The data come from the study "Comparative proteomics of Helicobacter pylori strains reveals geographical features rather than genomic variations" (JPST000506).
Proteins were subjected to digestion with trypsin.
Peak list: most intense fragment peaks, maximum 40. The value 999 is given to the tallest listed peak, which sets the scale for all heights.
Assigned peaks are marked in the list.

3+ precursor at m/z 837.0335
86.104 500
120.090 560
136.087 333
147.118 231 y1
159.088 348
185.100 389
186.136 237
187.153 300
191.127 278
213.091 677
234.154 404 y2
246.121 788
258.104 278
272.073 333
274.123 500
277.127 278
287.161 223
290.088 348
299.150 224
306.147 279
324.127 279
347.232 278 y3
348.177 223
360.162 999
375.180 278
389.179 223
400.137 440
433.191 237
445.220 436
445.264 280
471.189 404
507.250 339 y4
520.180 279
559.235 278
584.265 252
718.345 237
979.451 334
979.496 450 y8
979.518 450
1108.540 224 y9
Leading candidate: TGSMFAFEQC(+57.02)EIEPDFLC(+57.02)LSK, probability 0.90
Mods: carbamidomethylation on C10 and carbamidomethylation on C18
Theoretical neutral mass: 2508.1011 Da
Backbone bonds with an ion: 6 of 20
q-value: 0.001
Protein: Adenosylmethionine-8-amino-7-oxononanoate aminotransferase (bioA, A0ABD4B529)